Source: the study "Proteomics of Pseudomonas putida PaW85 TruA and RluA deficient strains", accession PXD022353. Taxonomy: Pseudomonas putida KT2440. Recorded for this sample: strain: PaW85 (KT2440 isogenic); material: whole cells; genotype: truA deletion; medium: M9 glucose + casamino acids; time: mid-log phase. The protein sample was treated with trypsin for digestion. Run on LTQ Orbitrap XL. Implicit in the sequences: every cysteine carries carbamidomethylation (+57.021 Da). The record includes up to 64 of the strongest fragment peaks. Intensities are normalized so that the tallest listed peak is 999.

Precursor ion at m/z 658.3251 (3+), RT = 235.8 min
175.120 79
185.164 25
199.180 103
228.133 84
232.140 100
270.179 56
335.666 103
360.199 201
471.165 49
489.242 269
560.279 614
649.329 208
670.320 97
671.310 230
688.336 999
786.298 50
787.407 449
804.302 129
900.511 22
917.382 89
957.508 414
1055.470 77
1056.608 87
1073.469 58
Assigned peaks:
| m/z | ion |
|---|---|
| 688.336 | y6 |
| 560.279 | y5 |
| 787.407 | y7 |
| 957.508 | y9 |
| 489.242 | y4 |
| 671.310 | y6-NH3 |
| 360.199 | y3 |
| 804.302 | b6 |
| 335.666 | y6-H2O++ |
| 232.140 | y2 |
| 670.320 | y6-H2O |
| 917.382 | b7 |
| 228.133 | int(VQ) |
| 175.120 | y1 |
| 1055.470 | b9-H2O |
| 1073.469 | b9 |
| 270.179 | int(IVG) |
| 786.298 | b6-H2O |
Match: TTCFYMIVGLVQAEQGR (99%)
PTMs: only the fixed ones; Calculated mass: 1971.9547 Da; Bond coverage: 11 of 16; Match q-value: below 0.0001; From protein: Lipopolysaccharide export system ATP-binding protein LptB (lptB, Q88P99); Organism: Pseudomonas putida; Order taken from the database: T1-M6